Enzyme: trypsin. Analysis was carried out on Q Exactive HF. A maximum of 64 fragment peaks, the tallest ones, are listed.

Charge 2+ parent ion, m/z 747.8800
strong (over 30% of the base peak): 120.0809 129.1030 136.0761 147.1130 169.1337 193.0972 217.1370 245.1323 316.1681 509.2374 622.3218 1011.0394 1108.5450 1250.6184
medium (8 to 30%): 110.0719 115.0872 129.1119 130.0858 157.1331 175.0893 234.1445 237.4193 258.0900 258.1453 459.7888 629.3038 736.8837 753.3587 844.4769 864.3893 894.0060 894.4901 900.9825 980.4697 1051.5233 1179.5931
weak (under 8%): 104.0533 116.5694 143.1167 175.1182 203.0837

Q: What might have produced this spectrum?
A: IMAAGGLQMIGSMSK [99%]

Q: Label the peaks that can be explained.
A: 104.0533 M immonium | 129.1030 y1-H2O+ | 130.0858 y1-NH3+ | 147.1130 y1+ | 175.0893 internal MA-CO | 203.0837 internal MA | 217.1370 a2+ | 234.1445 y2+ | 245.1323 b2+ | 258.1453 internal IGS | 316.1681 b3+ | 509.2374 y5+ | 622.3218 y6+ | 753.3587 y7+ | 864.3893 y8-NH3+ | 1051.5233 y10+ | 1108.5450 y11+ | 1179.5931 y12+ | 1250.6184 y13+